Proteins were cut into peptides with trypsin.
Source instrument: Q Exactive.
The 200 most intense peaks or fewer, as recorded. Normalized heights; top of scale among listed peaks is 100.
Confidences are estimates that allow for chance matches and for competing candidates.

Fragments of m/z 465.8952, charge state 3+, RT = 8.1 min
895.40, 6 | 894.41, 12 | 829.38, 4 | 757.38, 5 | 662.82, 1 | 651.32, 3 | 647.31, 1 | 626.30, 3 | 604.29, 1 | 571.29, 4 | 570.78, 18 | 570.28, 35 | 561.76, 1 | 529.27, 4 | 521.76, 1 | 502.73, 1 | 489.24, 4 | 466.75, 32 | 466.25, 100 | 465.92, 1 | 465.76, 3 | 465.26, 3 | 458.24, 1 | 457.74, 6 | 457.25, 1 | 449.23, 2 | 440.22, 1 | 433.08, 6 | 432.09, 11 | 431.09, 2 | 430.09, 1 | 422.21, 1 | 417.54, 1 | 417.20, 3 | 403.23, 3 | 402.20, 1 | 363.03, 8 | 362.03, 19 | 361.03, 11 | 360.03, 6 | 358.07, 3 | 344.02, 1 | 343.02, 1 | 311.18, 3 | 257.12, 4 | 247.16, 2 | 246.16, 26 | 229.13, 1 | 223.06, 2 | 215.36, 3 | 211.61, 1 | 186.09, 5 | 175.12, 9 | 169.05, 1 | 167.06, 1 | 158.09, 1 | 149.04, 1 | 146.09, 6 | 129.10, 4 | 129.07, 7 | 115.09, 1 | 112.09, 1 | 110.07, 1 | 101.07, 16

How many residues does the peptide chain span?
It contains 15 residues.

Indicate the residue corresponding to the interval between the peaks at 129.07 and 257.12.
The spacing comes out at 128.05. That corresponds to glutamine (Q), residue mass 128.06.

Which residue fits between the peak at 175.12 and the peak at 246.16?
Taking the difference yields 71.04, in agreement with alanine (A), residue mass 71.04.

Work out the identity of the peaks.
y1	175.12
y2	246.16
y5	489.24
y9	829.38
y11^2+	521.76
y12^2+	570.28
y14^2+	662.82
b2	129.07
b3	257.12
y1-17	158.09
y12-17^2+	561.76
a2	101.07
a3	229.13
int(GQ)	186.09
int(PGR)	311.18
imm(R-17)	112.09
y2 isotope	247.16
y12^2+ isotope	570.78
y12^2+ 2nd isotope	571.29

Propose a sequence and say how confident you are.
{"AGQPGRPAGDGADAR": 0.99}

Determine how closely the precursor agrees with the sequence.
Since the calculated m/z is 465.8956, the error works out to -0.9 ppm.

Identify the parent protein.
Probable cytosol aminopeptidase (pepA, Q0RCV5), residues 163 to 177.

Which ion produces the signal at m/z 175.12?
The signal at m/z 175.12 is annotated y1: the last residue (R), charge 1+.